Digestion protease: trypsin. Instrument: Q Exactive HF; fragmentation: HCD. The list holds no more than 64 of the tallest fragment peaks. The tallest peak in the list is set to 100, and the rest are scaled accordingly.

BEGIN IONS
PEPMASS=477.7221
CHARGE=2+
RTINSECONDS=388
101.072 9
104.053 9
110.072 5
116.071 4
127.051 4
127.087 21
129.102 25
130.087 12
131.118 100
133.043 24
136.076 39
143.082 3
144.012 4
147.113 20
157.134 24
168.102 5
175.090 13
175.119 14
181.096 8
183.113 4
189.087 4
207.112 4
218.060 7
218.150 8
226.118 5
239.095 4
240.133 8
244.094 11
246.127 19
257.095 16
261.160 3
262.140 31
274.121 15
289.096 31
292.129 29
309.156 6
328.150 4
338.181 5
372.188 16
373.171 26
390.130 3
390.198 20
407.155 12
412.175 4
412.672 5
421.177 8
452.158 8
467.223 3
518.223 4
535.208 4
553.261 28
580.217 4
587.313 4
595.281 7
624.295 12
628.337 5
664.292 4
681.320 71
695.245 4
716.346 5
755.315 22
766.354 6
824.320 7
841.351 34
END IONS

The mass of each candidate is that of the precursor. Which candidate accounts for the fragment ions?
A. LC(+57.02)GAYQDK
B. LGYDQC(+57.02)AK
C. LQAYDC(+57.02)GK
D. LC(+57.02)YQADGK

LC(+57.02)GAYQDK, option A.

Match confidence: confident
Ions assigned: 681.320 (y6) | 136.076 (imm(Y)) | 841.351 (y7) | 262.140 (y2) | 289.096 (C(+57.02)GA internal) | 292.129 (YQ internal) | 553.261 (y4) | 373.171 (y3-NH3) | 129.102 (y1-H2O) | 133.043 (imm(C(cam))) | 147.113 (y1) | 390.198 (y3) | 246.127 (a2) | 372.188 (y3-H2O) | 274.121 (b2) | 624.295 (y5) | 407.155 (YQD internal) | 130.087 (y1-NH3) | 244.094 (QD internal) | 101.072 (imm(Q)) | 452.158 (C(+57.02)GAY internal) | 421.177 (y7(2+)) | 218.060 (C(+57.02)G internal) | 824.320 (y7-NH3) | 412.175 (y7-H2O(2+)) | 664.292 (y6-NH3)